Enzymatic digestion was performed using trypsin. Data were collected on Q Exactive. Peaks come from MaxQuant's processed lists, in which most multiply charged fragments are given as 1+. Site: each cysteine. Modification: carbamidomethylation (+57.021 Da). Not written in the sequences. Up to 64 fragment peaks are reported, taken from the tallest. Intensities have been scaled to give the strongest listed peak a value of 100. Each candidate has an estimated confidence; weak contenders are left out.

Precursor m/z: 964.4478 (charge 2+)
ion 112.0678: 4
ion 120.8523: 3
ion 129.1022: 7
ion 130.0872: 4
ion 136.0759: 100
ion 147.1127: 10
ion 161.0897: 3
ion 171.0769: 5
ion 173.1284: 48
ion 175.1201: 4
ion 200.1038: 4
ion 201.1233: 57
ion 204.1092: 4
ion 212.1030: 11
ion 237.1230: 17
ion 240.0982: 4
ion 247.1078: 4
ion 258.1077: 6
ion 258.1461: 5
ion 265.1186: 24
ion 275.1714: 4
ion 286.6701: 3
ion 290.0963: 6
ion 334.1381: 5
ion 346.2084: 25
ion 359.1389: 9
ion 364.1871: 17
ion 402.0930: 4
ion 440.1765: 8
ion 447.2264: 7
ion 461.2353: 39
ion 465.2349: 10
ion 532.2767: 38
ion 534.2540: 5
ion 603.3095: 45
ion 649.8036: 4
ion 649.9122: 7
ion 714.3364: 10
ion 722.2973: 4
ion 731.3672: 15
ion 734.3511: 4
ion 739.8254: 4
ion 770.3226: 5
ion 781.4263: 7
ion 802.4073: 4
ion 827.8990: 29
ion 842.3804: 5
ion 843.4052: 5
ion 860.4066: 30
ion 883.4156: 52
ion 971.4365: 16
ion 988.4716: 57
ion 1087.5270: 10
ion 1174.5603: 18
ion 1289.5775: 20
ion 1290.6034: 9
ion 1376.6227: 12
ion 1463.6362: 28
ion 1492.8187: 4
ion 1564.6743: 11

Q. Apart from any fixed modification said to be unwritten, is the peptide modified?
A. No, none.

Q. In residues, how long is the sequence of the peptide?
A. It contains 18 residues.

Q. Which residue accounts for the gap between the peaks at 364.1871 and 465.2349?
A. The spacing of 101.0478 matches threonine (T), whose residue mass is 101.0477.

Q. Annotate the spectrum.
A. {"y1 +K": 147.1127, "y2 +Q": 275.1714, "y3 +A": 346.2084, "y4 +D": 461.2353, "y5 +A": 532.2767, "y6 +A": 603.3095, "y7 +Q": 731.3672, "y8 +E": 860.4066, "y9 +Q": 988.4716, "y10 +V": 1087.5270, "y11 +S": 1174.5603, "y13 +SD": 1376.6227, "b2 +SL": 201.1233, "b3 +Y": 364.1871, "b4 +T": 465.2349, "y1-H2O": 129.1022, "y1-NH3": 130.0872, "y2-NH3": 258.1461, "y7-NH3": 714.3364, "y9-NH3": 971.4365, "b4-H2O": 447.2264, "b5-H2O": 534.2540, "b15-H2O": 1564.6743, "a2": 173.1284, "int QA": 200.1038, "int YT-CO": 237.1230, "int QE-H2O": 240.0982, "int YT-H2O": 247.1078, "int QE": 258.1077, "int YT": 265.1186, "int SSD": 290.0963, "imm(Y)": 136.0759}

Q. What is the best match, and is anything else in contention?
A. SLYTSSDSVQEQAADAQK (firm, 99%)